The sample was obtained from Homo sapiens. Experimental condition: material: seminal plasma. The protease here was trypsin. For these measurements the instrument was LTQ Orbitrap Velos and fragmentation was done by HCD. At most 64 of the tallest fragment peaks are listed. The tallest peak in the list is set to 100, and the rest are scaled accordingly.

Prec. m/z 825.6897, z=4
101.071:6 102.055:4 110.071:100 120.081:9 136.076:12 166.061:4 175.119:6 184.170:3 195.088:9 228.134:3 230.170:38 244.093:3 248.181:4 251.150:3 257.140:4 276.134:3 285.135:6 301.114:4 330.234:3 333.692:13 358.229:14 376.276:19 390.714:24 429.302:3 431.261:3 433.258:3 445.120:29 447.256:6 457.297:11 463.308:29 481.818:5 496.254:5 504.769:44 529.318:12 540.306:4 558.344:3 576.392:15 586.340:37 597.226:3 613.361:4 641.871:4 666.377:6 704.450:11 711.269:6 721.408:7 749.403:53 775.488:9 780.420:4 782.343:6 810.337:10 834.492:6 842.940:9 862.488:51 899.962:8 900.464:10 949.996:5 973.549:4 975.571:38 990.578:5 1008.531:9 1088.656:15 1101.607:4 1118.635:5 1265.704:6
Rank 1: (+229.16)-QVEYLLIHGTADDNVHFQQSAQISK(+229.16) 99%
Mods: a TMT 6/10/11-plex tag on the N-terminus and a TMT 6/10/11-plex tag on K25; Precursor mass error: -1.7 ppm; Matched intensity: 72%; Cleavages seen: 19 of 24; Taxon: Homo sapiens; Stretches of unproven order: T10-D13, V15-H16, Q19-S20
Matched peaks: 101.071 Imm-Q; 102.055 Imm-E; 110.071 Imm-H; 120.081 Imm-F; 136.076 Imm-Y; 195.088 int(HG); 230.170 cleaved tag; 251.150 int(IH); 257.140 int(HF-CO); 276.134 int(FQ); 285.135 int(HF); 330.234 a1+; 358.229 b1+; 376.276 y1+; 429.302 a2+; 457.297 b2+; 463.308 y2+; 558.344 a3+; 576.392 y3+; 586.340 b3+; 613.361 b8++; 641.871 b9++; 704.450 y4+; 721.408 a4+; 749.403 b4+; 775.488 y5+; 834.492 a5+; 842.940 b13++; 862.488 b5+; 899.962 b14++; 900.464 b14++ M+1; 973.549 y7-NH3+; 975.571 b6+; 990.578 y7+; 1088.656 b7+; 1101.607 y8-NH3+; 1118.635 y8+; 1265.704 y9+